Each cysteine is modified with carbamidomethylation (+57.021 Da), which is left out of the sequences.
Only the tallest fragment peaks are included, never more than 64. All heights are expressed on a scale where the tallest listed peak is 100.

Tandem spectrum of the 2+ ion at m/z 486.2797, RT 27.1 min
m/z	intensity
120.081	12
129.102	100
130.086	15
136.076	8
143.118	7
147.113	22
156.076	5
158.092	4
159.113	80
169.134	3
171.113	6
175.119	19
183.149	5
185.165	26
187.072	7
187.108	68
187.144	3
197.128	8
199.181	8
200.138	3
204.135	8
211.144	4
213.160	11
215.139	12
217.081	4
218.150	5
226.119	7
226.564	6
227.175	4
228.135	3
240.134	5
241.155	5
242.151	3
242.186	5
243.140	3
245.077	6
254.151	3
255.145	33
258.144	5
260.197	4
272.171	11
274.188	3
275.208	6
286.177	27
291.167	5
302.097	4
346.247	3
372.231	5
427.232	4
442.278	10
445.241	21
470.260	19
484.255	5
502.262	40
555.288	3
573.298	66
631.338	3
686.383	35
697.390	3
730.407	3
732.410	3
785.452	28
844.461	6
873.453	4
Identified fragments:
y1-18 129.10
y1-17 130.09
y1 147.11
a2 159.11
int(VI-28) 185.17
b2 187.11
y2 204.14
int(VI) 213.16
int(AGP) 226.12
int(IAG) 242.15
b3 286.18
y3 291.17
y5-18 427.23
y5 445.24
y6-18 484.26
y6 502.26
y7-18 555.29
y7 573.30
y8 686.38
y9 785.45
Best hit: SVVIAGPGSGK
Reliability: firm, 99%
Mods: none
Chemical formula: C42H74N12O14
Theoretical neutral mass: 970.5447 Da
Intensity explained: 67%
Cleavages seen: 8 of 10
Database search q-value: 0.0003
Protein: DNA 3'-5' helicase (Ferpe_0950, H9UC17)
Protein's organism: Fervidobacterium pennivorans

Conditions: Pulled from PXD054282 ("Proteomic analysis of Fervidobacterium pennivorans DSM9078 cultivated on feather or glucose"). The sample originates from Fervidobacterium pennivorans DSM 9078. Experimental condition: strain: DSM 9078; genome: CP003260. Digestion protease: trypsin. Instrument: Orbitrap Exploris 480.